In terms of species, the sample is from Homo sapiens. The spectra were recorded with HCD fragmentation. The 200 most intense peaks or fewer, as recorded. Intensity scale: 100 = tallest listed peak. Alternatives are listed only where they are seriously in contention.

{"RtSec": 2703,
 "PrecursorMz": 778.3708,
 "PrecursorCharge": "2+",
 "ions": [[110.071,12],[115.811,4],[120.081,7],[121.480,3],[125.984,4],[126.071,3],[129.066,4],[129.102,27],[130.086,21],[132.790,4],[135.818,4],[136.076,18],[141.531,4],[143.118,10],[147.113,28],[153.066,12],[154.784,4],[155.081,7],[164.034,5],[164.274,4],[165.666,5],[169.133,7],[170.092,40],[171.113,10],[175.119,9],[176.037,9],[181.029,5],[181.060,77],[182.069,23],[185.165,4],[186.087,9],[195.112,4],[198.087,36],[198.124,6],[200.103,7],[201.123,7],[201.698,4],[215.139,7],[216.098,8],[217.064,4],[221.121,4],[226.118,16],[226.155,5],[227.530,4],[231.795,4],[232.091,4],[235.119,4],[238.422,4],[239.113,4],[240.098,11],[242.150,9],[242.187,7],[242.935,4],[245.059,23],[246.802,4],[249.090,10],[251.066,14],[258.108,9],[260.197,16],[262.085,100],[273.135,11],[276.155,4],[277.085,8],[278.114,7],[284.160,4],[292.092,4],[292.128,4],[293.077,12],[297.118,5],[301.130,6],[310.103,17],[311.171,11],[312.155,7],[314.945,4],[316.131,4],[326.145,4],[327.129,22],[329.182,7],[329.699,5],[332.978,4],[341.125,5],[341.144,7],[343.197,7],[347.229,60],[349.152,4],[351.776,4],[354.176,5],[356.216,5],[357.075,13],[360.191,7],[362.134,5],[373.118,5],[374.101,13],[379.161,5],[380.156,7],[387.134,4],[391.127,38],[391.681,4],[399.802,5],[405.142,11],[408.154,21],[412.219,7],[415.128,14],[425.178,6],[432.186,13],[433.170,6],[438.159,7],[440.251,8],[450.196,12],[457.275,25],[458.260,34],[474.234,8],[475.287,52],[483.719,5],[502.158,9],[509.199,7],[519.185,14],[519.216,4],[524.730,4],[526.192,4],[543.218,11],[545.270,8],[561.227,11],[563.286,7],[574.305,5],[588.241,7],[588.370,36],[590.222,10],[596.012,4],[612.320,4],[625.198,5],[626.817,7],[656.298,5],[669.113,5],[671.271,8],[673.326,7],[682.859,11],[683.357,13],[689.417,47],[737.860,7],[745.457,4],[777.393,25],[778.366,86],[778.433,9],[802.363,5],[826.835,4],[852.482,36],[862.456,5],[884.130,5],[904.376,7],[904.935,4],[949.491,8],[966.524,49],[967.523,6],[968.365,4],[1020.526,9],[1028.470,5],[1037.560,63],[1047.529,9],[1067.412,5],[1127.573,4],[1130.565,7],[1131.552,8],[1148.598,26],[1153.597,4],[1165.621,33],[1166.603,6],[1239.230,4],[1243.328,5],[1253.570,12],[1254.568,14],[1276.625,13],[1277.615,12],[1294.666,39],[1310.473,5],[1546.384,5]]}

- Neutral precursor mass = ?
  By the relation M = (m/z − 1.00728) × 2, M is 1554.727 Da.

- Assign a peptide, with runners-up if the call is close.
  #1 NM(+15.99)EQANYTIQSLK: 90%

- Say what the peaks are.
    129.102 y1-H2O
  130.086 y1-NH3
  136.076 immonium Y
  147.113 y1
  186.087 AN internal
  198.087 b2-CH4SO
  200.103 QA internal
  201.123 SL internal
  215.139 TI internal
  216.098 QS internal
  240.098 EQ-H2O internal
  242.150 IQ internal
  242.187 y2-H2O
  245.059 b2-NH3
  249.090 M(+15.99)E-CO internal
  258.108 EQ internal
  260.197 y2
  262.085 b2
  277.085 M(+15.99)E internal
  278.114 NY internal
  311.171 IQS-H2O internal
  327.129 b3-CH4SO
  329.182 IQS internal
  343.197 TIQ internal
  347.229 y3
  349.152 ANY internal
  373.118 b3-H2O
  374.101 b3-NH3
  379.161 NYT internal
  387.134 M(+15.99)EQ-H2O internal
  391.127 b3
  405.142 M(+15.99)EQ internal
  450.196 ANYT internal
  457.275 y4-H2O
  458.260 y4-NH3
  475.287 y4
  502.158 b4-NH3
  519.185 b4
  574.305 y10-H2O 2+
  588.370 y5
  590.222 b5
  689.417 y6
  852.482 y7
  904.376 b8-CH4SO
  949.491 y8-NH3
  966.524 y8
  967.523 y8 M+1
  1020.526 y9-NH3
  1037.560 y9
  1148.598 y10-NH3
  1165.621 y10
  1294.666 y11

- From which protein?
  Charged multivesicular body protein 5 (CHMP5, Q9NZZ3), residues 88 to 100.

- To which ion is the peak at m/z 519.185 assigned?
  Ion: b4. m/z: 519.185. Corresponds to the first 4 residues (NMEQ), charge 1+.